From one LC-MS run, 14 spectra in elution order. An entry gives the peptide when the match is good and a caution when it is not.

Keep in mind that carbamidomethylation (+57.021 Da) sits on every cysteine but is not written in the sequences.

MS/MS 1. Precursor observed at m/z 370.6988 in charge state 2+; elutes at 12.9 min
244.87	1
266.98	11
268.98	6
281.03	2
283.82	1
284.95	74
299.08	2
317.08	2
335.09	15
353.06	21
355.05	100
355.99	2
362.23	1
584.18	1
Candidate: no peptide assigned

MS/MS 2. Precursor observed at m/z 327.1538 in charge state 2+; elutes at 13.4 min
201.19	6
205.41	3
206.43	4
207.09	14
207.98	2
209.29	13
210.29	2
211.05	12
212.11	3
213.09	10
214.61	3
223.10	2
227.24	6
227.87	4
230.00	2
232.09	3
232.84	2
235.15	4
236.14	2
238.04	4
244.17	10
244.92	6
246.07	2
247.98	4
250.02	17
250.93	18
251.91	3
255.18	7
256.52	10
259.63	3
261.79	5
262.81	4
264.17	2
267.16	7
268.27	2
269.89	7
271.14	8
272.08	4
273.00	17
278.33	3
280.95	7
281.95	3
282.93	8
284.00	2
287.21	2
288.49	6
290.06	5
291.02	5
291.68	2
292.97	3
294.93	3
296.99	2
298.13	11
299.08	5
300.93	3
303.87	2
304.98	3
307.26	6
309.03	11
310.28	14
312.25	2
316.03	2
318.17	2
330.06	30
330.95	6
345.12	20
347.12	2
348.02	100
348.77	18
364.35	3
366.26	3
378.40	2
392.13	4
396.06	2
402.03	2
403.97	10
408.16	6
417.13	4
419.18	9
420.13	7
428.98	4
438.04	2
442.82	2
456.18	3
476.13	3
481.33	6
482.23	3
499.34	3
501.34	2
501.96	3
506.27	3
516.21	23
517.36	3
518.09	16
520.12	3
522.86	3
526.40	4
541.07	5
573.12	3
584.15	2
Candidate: unassigned

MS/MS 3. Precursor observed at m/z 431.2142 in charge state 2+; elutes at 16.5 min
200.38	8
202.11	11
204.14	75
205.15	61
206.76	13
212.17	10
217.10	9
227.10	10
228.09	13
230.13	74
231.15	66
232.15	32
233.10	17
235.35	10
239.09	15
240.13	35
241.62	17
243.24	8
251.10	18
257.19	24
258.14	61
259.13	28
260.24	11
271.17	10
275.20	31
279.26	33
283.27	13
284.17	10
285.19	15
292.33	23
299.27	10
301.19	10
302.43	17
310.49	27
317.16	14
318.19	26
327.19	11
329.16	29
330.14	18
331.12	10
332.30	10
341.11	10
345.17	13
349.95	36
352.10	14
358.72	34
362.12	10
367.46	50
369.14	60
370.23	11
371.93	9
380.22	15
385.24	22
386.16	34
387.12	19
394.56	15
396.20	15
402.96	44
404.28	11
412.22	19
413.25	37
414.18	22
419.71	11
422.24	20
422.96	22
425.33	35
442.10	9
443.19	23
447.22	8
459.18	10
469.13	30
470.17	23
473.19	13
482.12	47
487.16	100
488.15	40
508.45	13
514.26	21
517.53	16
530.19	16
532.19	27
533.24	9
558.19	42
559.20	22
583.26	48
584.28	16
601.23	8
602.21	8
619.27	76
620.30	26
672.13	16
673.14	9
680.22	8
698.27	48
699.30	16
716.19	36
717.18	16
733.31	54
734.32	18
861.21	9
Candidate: YDTIHGR [70%]; none of these [30%]
Explained peaks: 369.14 y3 +HGR; 482.12 y4 +I; 583.26 y5 +T; 698.27 y6 +D; 349.95 y6^2; 279.26 b2 +YD; 380.22 b3 +T; 680.22 y6-18; 362.12 b3-18; 251.10 a2; 352.10 a3 or y3-17; 422.24 parent-18^2; 370.23 y3 isotope; 584.28 y5 isotope; 699.30 y6 isotope

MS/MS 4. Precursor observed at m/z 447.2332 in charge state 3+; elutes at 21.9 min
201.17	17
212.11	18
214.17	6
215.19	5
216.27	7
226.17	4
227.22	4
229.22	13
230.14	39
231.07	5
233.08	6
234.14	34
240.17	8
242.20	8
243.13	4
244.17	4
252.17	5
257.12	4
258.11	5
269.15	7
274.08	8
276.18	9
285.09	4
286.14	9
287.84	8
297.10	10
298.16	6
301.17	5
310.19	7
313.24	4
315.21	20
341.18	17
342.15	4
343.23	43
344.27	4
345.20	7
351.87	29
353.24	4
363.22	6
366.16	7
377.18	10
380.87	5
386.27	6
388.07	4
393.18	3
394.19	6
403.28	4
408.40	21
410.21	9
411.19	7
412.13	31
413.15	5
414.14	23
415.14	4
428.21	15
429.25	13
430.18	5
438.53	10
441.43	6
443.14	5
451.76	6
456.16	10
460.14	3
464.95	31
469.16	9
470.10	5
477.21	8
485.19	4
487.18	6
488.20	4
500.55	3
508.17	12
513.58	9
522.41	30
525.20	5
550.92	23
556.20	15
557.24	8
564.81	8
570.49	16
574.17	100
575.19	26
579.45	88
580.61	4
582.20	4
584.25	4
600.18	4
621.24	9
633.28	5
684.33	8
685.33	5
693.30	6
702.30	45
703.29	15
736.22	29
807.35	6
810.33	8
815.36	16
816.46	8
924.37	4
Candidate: no peptide assigned

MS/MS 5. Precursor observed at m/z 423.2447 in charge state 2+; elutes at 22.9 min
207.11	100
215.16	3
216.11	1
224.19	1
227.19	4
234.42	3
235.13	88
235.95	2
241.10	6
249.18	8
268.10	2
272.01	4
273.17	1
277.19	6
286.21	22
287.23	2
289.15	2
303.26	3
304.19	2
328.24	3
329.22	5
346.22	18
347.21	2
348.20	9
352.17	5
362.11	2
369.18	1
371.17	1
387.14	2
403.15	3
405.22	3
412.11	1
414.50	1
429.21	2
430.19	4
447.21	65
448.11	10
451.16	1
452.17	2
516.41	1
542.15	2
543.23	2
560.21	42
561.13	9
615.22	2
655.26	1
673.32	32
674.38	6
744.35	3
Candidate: TALITGGGR [98%]
Mods: none; Elemental formula: C35H64N12O12; Backbone bonds with an ion: 6 of 8; Residues whose order the peaks leave open: G7-R9
Explained peaks: 289.15 y3 +GGR; 346.22 y4 +G; 447.21 y5 +T; 560.21 y6 +I; 673.32 y7 +L; 744.35 y8 +A; 286.21 b3 +TAL; 430.19 y5-17; 542.15 y6-18; 448.11 y5 isotope; 561.13 y6 isotope; 674.38 y7 isotope

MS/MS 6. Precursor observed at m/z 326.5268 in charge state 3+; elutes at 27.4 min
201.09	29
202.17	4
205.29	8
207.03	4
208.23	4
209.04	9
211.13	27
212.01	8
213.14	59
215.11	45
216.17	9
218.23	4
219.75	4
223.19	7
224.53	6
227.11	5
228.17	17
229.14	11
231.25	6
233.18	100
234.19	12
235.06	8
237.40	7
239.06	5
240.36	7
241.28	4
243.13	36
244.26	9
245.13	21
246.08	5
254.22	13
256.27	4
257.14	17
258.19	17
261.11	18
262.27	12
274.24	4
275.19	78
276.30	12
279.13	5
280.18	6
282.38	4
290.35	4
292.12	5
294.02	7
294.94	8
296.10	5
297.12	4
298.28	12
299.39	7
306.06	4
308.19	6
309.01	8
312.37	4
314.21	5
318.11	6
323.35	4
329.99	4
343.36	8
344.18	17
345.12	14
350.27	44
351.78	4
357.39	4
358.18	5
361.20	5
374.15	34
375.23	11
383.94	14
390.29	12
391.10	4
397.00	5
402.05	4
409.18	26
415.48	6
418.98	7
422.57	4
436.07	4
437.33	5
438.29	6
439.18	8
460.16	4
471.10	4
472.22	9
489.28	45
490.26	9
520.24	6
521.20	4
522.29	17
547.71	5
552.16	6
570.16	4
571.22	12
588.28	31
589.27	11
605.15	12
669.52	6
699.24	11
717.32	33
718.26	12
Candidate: FIEVDVKK [90%]
Mods: none; Elemental formula: C46H76N10O13; Backbone bonds with an ion: 4 of 7; Residues whose order the peaks leave open: F1-I2, V4-D5
Explained peaks: 275.19 y2 +KK; 374.15 y3 +V; 588.28 y5 +VD; 294.94 y5^2; 717.32 y6 +E; 261.11 b2 +FI; 390.29 b3 +E; 257.14 y2-18; 243.13 b2-18; 233.18 a2; 245.13 y4^2 or b4^2; 489.28 y4 or b4; 375.23 y3 isotope; 391.10 b3 isotope; 589.27 y5 isotope; 718.26 y6 isotope

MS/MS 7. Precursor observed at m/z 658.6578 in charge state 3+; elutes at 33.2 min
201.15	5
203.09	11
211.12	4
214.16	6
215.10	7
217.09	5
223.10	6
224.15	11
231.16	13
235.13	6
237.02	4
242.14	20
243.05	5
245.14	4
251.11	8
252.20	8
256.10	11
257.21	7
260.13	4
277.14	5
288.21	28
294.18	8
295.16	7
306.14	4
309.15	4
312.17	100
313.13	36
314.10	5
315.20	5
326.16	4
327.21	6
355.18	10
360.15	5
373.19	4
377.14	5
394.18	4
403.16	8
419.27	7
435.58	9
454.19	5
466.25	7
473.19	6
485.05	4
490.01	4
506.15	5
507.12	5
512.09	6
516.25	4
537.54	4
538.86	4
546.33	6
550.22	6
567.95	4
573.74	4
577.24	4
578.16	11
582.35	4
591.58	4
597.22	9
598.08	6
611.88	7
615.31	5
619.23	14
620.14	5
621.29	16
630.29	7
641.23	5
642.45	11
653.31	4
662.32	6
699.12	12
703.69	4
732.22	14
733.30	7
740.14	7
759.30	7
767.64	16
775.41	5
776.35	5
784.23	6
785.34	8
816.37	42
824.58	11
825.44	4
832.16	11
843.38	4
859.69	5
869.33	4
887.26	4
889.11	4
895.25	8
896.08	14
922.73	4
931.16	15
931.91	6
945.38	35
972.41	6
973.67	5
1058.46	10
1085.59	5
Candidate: no reliable match

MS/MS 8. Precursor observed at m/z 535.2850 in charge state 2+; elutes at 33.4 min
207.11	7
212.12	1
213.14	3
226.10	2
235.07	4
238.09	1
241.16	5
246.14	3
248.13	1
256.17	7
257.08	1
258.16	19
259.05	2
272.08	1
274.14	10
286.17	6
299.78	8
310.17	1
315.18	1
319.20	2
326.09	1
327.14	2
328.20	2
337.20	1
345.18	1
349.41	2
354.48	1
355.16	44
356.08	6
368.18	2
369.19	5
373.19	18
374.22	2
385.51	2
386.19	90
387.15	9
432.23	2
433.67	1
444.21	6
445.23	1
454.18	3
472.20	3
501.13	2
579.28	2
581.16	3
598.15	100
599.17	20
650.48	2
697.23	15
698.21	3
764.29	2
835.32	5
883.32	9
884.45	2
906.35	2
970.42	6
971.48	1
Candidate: YAANAFLATK [85%]; none of these [15%]
Mods: none; Elemental formula: C50H76N12O14; Backbone bonds with an ion: 1 of 9; Residues whose order the peaks leave open: Y1-A2, A3-K10
Explained peaks: 835.32 y8; 235.07 b2 +YA; 207.11 a2

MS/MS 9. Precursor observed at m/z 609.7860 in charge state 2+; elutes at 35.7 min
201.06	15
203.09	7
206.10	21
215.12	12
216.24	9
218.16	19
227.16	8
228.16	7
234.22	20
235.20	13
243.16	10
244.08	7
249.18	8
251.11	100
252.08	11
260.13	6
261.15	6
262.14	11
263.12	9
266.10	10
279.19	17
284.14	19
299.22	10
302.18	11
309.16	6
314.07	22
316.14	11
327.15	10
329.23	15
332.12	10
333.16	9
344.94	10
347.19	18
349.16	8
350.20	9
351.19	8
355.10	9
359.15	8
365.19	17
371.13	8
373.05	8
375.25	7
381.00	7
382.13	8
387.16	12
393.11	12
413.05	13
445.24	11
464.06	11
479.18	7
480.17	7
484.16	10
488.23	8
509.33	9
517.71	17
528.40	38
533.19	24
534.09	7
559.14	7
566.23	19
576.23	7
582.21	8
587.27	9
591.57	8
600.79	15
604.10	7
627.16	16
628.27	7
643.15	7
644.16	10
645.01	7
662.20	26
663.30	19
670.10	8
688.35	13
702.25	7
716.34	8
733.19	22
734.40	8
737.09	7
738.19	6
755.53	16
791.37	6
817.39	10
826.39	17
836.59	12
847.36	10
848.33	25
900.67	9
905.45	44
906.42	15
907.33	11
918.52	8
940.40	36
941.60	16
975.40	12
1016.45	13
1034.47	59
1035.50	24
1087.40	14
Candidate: MFNAQVYMSK [98%]
Mods: none; Elemental formula: C54H83N13O15S2; Backbone bonds with an ion: 7 of 9; Residues whose order the peaks leave open: Y7-M8, S9-K10
Explained peaks: 234.22 y2 +SK; 528.40 y4 +YM; 627.16 y5 +V; 755.53 y6 +Q; 826.39 y7 +A; 940.40 y8 +N; 1087.40 y9 +F; 279.19 b2 +MF; 393.11 b3 +N; 464.06 b4 +A; 347.19 y3-18; 261.15 b2-18; 375.25 b3-18; 251.11 a2; 365.19 y3 or a3; 600.79 parent-18^2; 628.27 y5 isotope; 941.60 y8 isotope

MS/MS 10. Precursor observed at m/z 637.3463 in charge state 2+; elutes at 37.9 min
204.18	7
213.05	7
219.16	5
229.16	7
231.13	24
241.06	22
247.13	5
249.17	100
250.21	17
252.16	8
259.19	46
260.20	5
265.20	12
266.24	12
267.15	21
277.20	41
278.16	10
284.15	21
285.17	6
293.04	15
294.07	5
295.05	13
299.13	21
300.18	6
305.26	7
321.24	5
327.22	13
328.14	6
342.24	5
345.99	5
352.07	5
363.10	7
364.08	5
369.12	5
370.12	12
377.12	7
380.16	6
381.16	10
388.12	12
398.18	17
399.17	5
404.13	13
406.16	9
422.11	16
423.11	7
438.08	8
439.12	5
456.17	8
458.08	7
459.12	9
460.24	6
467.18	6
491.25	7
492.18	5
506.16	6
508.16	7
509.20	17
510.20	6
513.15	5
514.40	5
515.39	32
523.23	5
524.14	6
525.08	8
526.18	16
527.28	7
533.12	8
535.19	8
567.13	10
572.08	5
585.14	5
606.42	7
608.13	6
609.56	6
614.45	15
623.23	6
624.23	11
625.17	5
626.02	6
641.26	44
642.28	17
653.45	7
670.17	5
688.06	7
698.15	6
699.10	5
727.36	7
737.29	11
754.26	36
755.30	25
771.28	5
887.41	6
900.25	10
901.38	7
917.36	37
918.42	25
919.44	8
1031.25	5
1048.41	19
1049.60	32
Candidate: IDGTCIVPISAK [60%]; none of these [40%]
Explained peaks: 305.26 y3 +SAK; 515.39 y5 +PI; 614.45 y6 +V; 887.41 y8 +CI; 229.16 b2 +ID; 369.12 b4-18

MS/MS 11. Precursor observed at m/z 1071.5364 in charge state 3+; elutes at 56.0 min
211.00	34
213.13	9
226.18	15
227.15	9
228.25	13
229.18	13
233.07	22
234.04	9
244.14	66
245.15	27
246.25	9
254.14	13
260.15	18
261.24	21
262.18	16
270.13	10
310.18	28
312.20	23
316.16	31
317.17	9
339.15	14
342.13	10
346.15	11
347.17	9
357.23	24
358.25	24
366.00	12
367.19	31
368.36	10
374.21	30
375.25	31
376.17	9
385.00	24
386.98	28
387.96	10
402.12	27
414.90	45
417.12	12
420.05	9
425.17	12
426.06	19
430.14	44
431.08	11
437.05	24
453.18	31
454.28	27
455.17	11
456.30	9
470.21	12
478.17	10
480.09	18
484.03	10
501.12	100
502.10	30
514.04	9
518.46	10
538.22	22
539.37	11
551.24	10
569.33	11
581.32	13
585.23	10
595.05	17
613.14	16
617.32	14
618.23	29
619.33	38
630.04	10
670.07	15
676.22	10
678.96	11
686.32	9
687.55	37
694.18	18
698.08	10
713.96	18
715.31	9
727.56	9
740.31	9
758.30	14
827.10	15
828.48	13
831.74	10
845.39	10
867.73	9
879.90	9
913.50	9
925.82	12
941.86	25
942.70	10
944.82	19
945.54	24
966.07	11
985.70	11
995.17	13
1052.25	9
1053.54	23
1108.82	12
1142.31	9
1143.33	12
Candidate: unknown

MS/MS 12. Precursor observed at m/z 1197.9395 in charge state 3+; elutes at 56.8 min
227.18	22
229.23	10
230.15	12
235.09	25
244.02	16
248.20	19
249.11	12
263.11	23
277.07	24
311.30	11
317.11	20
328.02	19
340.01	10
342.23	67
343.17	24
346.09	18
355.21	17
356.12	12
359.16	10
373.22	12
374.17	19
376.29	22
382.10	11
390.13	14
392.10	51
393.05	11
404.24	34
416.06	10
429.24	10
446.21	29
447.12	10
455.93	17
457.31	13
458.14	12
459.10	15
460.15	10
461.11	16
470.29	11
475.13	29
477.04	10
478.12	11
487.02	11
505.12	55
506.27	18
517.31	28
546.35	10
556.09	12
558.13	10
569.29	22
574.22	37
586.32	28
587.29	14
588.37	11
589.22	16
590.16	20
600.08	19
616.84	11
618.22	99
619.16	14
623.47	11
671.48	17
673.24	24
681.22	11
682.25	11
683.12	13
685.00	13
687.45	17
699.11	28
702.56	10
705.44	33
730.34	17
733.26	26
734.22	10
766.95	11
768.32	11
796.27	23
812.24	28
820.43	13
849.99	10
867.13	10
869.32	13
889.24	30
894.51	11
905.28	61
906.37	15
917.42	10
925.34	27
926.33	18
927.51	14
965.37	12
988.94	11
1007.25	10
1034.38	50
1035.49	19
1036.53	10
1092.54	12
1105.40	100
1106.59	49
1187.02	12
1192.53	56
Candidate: no peptide assigned

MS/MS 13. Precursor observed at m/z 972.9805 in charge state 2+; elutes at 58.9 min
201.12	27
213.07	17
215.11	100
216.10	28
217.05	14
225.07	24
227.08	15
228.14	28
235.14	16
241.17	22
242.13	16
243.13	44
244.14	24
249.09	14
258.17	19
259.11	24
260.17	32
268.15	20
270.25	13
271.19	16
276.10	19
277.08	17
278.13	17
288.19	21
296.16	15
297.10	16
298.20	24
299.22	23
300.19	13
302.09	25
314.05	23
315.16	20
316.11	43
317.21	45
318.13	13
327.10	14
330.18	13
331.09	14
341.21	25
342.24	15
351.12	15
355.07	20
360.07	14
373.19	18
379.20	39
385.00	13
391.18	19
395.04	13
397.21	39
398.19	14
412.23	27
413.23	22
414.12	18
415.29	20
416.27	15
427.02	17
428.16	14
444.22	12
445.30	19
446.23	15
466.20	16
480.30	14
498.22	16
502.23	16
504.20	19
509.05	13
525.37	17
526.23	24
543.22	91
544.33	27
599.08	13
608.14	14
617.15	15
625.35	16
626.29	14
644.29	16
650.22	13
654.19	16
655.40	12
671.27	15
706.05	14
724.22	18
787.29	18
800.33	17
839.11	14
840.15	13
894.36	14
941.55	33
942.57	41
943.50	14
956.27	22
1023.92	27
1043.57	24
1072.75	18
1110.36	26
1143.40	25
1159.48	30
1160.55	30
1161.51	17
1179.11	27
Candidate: not identified

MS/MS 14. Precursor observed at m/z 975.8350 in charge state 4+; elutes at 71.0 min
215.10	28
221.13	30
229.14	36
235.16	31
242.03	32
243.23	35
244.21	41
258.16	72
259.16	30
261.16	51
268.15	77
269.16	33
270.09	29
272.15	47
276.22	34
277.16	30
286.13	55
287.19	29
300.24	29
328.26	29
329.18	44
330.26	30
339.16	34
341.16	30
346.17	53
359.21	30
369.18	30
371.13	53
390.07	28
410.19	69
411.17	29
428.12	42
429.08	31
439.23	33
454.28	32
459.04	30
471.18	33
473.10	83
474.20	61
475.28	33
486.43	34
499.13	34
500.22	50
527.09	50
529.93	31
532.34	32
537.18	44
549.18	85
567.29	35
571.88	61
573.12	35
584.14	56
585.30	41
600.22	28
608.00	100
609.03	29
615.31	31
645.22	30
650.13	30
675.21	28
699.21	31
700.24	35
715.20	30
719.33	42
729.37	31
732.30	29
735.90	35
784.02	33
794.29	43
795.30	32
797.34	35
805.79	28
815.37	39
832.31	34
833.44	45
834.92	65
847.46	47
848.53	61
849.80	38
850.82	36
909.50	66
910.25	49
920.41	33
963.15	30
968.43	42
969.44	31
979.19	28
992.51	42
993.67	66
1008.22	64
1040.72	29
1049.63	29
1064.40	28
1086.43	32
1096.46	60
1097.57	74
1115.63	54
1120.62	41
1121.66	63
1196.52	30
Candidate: none found

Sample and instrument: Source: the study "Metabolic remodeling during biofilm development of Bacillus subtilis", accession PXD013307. Source organism: Bacillus subtilis subsp. subtilis NCIB 3610 = ATCC 6051 = DSM 10. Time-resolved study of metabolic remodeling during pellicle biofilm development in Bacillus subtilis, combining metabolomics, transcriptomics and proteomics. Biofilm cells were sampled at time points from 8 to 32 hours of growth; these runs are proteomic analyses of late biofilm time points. Conditions of this sample: strain: NCIB 3610; material: pellicle biofilm cells; time: 28 h. The proteins underwent trypsin digestion. MS/MS fragmentation: HCD. The fragment scans are low resolution (about ±0.5 m/z).